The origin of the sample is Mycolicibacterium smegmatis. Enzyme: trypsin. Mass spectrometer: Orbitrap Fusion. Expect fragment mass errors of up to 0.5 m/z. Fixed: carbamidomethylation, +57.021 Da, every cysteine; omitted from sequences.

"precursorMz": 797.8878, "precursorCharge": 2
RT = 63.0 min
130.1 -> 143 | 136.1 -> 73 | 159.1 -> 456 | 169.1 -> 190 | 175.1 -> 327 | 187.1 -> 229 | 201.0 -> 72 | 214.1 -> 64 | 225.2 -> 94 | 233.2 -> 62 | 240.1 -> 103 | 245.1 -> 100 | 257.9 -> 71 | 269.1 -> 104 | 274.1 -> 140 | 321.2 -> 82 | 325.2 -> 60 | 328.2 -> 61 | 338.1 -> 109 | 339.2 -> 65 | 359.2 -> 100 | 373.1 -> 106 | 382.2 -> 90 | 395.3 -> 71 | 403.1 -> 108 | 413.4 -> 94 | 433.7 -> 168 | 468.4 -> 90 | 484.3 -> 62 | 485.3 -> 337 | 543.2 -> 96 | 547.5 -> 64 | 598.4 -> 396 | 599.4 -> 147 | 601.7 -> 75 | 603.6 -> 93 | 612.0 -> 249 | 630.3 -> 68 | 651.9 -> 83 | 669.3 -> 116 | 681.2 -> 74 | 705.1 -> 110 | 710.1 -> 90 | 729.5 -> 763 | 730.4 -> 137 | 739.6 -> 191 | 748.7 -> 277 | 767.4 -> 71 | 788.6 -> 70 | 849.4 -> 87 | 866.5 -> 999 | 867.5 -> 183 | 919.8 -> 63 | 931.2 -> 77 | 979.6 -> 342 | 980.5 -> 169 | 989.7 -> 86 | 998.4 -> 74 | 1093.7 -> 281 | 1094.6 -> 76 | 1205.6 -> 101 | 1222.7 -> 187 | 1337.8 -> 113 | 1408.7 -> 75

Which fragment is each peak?
| m/z | ion |
|---|---|
| 866.5 | y6 |
| 729.5 | y5 |
| 159.1 | a2 |
| 598.4 | y4 |
| 979.6 | y7 |
| 485.3 | y3 |
| 175.1 | y1 |
| 1093.7 | y8 |
| 748.7 | y12^2+ |
| 612.0 | y9^2+ |
| 187.1 | b2 |
| 739.6 | y12-H2O^2+ |
| 169.1 | b2-H2O |
| 1222.7 | y9 |
| 867.5 | y6 M+1 |
| 433.7 | y6^2+ or b8^2+ |
| 599.4 | y4 M+1 |
| 730.4 | y5 M+1 |
| 669.3 | y10^2+ |
| 1337.8 | y10 |
| 705.1 | y11^2+ |
| 338.1 | y2 |
| 373.1 | b4 |
| 240.1 | b3-H2O |
| 1205.6 | y9-NH3 |
| 468.4 | y3-NH3 |
| 849.4 | b8-NH3 or y6-NH3 |
| 321.2 | y2-NH3 |
| 1094.6 | y8 M+1 |
| 1408.7 | y11 |
| 136.1 | imm Y |
| 547.5 | y8^2+ |
| 484.3 | b5-H2O |

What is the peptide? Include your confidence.
VSADENLHMIFYR (confidence 0.99)

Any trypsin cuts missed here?
The peptide contains none.

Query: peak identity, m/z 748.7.
m/z 748.7 is y12^2+: the last 12 residues (SADENLHMIFYR), charge 2+.